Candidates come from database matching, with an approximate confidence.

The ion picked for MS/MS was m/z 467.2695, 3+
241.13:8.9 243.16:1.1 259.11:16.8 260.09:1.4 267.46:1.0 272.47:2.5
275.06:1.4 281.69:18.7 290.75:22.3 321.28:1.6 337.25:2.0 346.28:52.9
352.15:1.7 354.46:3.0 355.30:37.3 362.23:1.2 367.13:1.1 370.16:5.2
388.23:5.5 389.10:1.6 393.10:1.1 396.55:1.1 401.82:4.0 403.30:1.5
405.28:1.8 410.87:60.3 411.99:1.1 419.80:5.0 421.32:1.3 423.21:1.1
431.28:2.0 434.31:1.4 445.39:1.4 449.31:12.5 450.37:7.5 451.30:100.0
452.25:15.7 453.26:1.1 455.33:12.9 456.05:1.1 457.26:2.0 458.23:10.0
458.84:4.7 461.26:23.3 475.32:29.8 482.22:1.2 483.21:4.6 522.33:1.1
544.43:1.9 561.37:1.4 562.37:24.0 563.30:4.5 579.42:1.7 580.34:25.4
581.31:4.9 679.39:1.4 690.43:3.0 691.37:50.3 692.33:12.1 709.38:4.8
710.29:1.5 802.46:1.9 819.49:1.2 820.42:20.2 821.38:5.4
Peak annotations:
- 451.30: y1 +K[TMTpro]
- 580.34: y2 +E
- 290.75: y2(2+)
- 709.38: y3 +E
- 355.30: y3(2+)
- 419.80: y4(2+) +E
- 449.31: b2 +[TMTpro]-GS
- 562.37: b3 +L
- 691.37: b4 +E
- 346.28: b4(2+)
- 820.42: b5 +E
- 410.87: b5(2+)
- 475.32: b6(2+) +E
- 431.28: b2-18
- 401.82: b5-18(2+)
- 281.69: b3(2+) or y2-18(2+)
- 461.26: precursor-18(3+)
- 452.25: y1 isotope
- 581.31: y2 isotope
- 710.29: y3 isotope
Plausible peptides:
1. [TMTpro]-GSLEEEK[TMTpro] (very high)
Mods: a TMTpro tag on the N-terminus and a TMTpro tag on K7
Precursor error: +1.1 ppm
Taxon: Homo sapiens

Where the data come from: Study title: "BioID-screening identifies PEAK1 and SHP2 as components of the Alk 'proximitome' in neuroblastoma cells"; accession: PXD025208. Sample from Homo sapiens. Conditions of this sample: strain: neuroblastoma cell line expressing inducible ALK-BirA*; material: cells; extract: streptavidin pull-down of biotinylated proteins. Proteins were subjected to digestion with trypsin. Setup: Orbitrap Fusion Lumos, CID. MS2 resolution: low (0.5 m/z tolerance).